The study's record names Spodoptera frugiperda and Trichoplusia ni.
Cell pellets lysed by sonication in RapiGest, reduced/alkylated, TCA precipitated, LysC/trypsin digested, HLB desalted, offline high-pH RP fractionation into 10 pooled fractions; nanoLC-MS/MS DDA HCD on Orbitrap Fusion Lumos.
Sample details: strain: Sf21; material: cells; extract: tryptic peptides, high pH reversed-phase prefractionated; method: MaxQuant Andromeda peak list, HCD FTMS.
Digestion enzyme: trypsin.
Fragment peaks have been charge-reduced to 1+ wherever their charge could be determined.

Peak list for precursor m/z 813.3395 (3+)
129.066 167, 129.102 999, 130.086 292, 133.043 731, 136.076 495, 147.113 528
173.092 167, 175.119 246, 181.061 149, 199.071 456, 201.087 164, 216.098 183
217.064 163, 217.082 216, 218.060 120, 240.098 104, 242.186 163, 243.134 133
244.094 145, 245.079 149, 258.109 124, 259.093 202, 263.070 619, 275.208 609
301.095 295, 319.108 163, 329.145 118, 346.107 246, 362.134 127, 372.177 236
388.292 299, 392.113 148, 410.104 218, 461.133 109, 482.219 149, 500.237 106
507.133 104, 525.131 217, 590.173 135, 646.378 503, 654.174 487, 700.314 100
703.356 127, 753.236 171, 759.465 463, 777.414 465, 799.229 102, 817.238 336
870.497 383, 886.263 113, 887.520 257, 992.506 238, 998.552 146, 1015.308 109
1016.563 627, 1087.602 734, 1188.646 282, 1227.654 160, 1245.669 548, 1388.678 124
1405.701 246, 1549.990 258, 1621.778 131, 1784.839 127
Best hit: M[+15.9949]DM[+15.9949]DEYSEC[+57.0215]GTAEQIEEIKK (firm)
Theoretical neutral mass: 2436.9971 Da; Precursor mass error: -0.2 ppm; Explained intensity: 86%; Precursor neutral mass: 2436.997 Da; Residues whose order the peaks leave open: M1-D2, S7-E8
What each peak is:
ion	m/z
y1-H2O	129.102
y1-NH3	130.086
imm(C(cam))	133.043
imm(Y)	136.076
y1	147.113
int TA	173.092
b2-CH4SO	199.071
int AE	201.087
int SE	217.082
int C[+57.0215]G	218.060
int EQ-H2O	240.098
int IK	242.186
int IE	243.134
int DE	245.079
int EQ	258.109
int EE	259.093
b2	263.070
y2	275.208
int C[+57.0215]GT-H2O	301.095
int C[+57.0215]GT	319.108
int AEQ	329.145
b3-CH4SO	346.107
int IEE	372.177
y3	388.292
int M[+15.9949]DE	392.113
b3	410.104
b4-CH4SO	461.133
int EQIE	500.237
b4	525.131
b5-CH4SO	590.173
y5	646.378
b5	654.174
y12 2+	703.356
b6-CH4SO	753.236
y6	759.465
b6-H2O	799.229
b6	817.238
y7-NH3	870.497
b7-H2O	886.263
y7	887.520
y8-H2O	998.552
b8-H2O	1015.308
y8	1016.563
y9	1087.602
y10	1188.646
y11-H2O	1227.654
y11	1245.669
y12-NH3	1388.678
y12	1405.701
y14	1621.778
y15	1784.839